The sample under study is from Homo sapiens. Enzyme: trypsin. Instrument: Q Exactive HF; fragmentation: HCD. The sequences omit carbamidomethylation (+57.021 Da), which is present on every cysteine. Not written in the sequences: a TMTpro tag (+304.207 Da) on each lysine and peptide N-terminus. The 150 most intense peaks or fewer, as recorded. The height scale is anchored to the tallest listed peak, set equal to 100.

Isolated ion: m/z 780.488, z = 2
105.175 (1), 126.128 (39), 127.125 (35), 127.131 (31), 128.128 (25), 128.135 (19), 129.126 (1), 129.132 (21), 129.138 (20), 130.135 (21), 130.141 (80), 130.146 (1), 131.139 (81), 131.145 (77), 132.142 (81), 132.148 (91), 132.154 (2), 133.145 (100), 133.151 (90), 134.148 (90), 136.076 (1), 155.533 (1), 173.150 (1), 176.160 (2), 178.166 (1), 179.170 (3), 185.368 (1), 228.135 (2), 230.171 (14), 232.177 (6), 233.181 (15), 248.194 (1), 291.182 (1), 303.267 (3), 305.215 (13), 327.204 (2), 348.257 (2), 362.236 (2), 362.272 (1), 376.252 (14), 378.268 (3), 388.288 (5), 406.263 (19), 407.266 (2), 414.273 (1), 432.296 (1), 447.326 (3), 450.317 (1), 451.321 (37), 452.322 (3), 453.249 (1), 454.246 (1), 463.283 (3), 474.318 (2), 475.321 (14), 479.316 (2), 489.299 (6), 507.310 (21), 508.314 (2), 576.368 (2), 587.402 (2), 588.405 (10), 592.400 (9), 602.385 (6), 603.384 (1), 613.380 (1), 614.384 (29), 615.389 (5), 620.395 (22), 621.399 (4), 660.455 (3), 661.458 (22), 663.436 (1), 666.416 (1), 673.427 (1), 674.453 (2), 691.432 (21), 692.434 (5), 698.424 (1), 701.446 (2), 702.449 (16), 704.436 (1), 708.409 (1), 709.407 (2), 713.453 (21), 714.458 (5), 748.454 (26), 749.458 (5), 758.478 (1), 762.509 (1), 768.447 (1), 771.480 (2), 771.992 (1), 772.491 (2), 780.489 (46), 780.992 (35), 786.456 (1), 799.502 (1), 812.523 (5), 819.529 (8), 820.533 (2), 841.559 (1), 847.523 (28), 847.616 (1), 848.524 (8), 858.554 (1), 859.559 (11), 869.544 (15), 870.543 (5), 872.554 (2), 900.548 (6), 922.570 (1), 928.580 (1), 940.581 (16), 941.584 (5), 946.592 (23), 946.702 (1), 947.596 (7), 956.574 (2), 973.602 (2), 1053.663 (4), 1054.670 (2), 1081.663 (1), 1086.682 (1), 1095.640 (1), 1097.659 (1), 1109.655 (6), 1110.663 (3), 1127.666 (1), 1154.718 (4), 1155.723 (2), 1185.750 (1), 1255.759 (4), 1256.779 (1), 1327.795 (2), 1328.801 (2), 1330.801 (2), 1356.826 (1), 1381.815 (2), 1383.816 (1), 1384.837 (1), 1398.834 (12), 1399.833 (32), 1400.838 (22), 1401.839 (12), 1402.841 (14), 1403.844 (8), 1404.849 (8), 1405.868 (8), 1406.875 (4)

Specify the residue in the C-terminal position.
The residue is lysine (K).

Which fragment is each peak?
- y1, 451.321
- y2, 614.384
- y3, 713.453
- y4, 812.523
- y5, 869.544
- y6, 940.581
- y7, 1053.663
- y8, 1154.718
- b1, 406.263
- b2, 507.310
- b3, 620.395
- b4, 691.432
- b5, 748.454
- b6, 847.523
- b7, 946.592
- b8, 1109.655
- b2-H2O, 489.299
- b3-H2O, 602.385
- b4-H2O, 673.427
- b7-H2O, 928.580
- a1, 378.268
- a2, 479.316
- a3, 592.400
- a4, 663.436
- a6, 819.529
- a8, 1081.663
- precursor-H2O^2+, 771.480
- precursor^2+, 780.489
- int AGV, 228.135
- int AGVV, 327.204
- imm. Y, 136.076
- cleaved tag, 305.215
- reporter ion, 126.128
- reporter ion, 127.125
- reporter ion, 127.131
- reporter ion, 128.128
- reporter ion, 128.135
- reporter ion, 129.126
- reporter ion, 129.132
- reporter ion, 129.138
- reporter ion, 130.135
- reporter ion, 130.141
- reporter ion, 130.146
- reporter ion, 131.139
- reporter ion, 131.145
- reporter ion, 132.142
- reporter ion, 132.148
- reporter ion, 132.154
- reporter ion, 133.145
- reporter ion, 133.151
- reporter ion, 134.148
- b1 iso1, 407.266
- y1 iso1, 452.322
- b2 iso1, 508.314
- b3-H2O iso1, 603.384
- y2 iso1, 615.389
- b3 iso1, 621.399
- b4 iso1, 692.434
- y3 iso1, 714.458
- b5 iso1, 749.458
- precursor^2+ iso1, 780.992
- a6 iso1, 820.533
- b6 iso1, 848.524
- y5 iso1, 870.543
- y6 iso1, 941.584
- b7 iso1, 947.596
- y7 iso1, 1054.670
- b8 iso1, 1110.663
- y8 iso1, 1155.723

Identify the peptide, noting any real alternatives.
TTIAGVVYK
Confidence in the match: 0.99

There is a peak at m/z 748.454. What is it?
The peak at m/z 748.454 comes from b5, that is, the first 5 residues (TTIAG), charge 1+.

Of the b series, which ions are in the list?
b1, b2, b3, b4, b5, b6, b7 and b8.

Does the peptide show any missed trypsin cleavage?
None.